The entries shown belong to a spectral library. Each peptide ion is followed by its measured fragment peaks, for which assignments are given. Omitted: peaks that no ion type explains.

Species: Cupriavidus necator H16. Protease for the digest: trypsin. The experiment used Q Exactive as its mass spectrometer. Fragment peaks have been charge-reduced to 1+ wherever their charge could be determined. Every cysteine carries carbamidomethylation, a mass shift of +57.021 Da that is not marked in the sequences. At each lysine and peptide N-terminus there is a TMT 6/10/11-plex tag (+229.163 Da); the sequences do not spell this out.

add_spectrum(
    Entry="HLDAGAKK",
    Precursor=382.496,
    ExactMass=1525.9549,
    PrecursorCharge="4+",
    mzs=[110.072, 184.119, 201.125, 229.120, 230.172, 240.662, 339.236, 367.231, 376.278, 480.315, 486.327, 595.344, 666.381, 723.402, 733.531, 804.575, 861.597, 932.634, 1029.649, 1047.662, 1160.746],
    intensities=[5, 26, 2, 4, 72, 4, 27, 100, 30, 5, 3, 73, 4, 6, 16, 19, 67, 74, 6, 55, 4],
    ann=["immonium H", "b(1)(2+)", "int(LD-CO)", "int(LD)", "intact tag", "b(2)(2+)", "a(1)", "b(1)", "y(1)", "b(2)", "int(GAK)", "b(3)", "b(4)", "b(5)", "y(2)", "y(3)", "y(4)", "y(5)", "y(6)-H2O", "y(6)", "y(7)"]
)
How sure: confident

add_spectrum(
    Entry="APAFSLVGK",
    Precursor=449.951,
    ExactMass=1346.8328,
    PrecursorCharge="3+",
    mzs=[120.082, 169.098, 173.130, 201.124, 230.171, 273.214, 301.209, 376.277, 433.299, 441.304, 469.299, 532.368, 588.372, 616.367, 645.451, 675.405, 685.389, 703.399, 788.488, 816.484],
    intensities=[51, 5, 6, 5, 53, 9, 30, 79, 100, 7, 41, 38, 9, 28, 4, 7, 42, 43, 5, 8],
    ann=["immonium F", "int(PA)", "int(SL-CO)", "int(SL)", "intact tag", "a(1)", "b(1)", "y(1)", "y(2)", "a(3)", "b(3)", "y(3)", "a(4)", "b(4)", "y(4)", "a(5)", "b(5)-H2O", "b(5)", "a(6)", "b(6)"]
)
How sure: confident